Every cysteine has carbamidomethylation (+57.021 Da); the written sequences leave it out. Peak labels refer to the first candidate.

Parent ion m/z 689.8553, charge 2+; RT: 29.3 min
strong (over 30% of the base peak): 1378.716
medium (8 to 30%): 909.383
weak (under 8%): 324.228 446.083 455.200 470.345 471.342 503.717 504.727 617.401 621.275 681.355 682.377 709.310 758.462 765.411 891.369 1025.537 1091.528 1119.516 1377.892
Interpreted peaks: 621.275 b5 | 909.383 b8 +SSN | 503.717 b9 2+ +P | 1119.516 b10 +L | 891.369 b8-H2O
Candidate: SRFDDSSNPLLK
Confidence: 0.90
Alternative assignments: nothing close
Elemental formula: C59H95N17O21
Mass error: +5.2 ppm
Matched intensity: 13%
Bond coverage: 4 of 11
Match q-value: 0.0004
Precursor neutral mass: 1377.696 Da

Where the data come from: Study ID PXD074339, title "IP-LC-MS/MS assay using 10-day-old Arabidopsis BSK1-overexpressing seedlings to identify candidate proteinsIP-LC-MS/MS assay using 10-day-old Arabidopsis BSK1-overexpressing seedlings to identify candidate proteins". The material is from Arabidopsis thaliana. Sample conditions: material: seedlings; time: 10 days; extract: anti-GFP immunoprecipitation. The digestion used trypsin. Instrument: timsTOF Pro; fragmentation: CID.